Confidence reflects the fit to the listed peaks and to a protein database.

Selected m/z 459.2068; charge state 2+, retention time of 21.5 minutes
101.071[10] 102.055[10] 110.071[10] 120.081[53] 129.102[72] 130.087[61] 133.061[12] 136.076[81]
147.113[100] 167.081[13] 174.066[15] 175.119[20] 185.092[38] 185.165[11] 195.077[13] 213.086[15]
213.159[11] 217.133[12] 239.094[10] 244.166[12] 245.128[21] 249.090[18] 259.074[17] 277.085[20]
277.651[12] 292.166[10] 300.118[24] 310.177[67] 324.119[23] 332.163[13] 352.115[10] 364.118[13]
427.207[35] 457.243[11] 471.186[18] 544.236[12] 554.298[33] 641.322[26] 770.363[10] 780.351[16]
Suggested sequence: M[+15.9949]ESPFYK (confidence 0.99)
Modifications: oxidation on M1 | Calculated monoisotopic mass: 916.4001 Da | Explained intensity: 81% | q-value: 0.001 | Order taken from the database: none
Assignments: 147.113 is y1 | 310.177 is y2 | 457.243 is y3 | 554.298 is y4 | 277.651 is y4 2+ | 641.322 is y5 | 770.363 is y6 | 277.085 is b2 | 364.118 is b3 | 129.102 is y1-H2O | 130.087 is y1-NH3 | 292.166 is y2-H2O | 213.086 is b2-CH4SO | 259.074 is b2-H2O | 300.118 is b3-CH4SO | 544.236 is b5-CH4SO | 249.090 is a2 | 427.207 is precursor-CH4SO 2+ | 167.081 is int(SP-H2O) | 185.092 is int(SP) | 217.133 is int(PF-CO) | 245.128 is int(PF) | 332.163 is int(SPF) | 102.055 is immonium E | 120.081 is immonium F | 136.076 is immonium Y

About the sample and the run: Protease: trypsin. Acquisition: HCD on Q Exactive HF.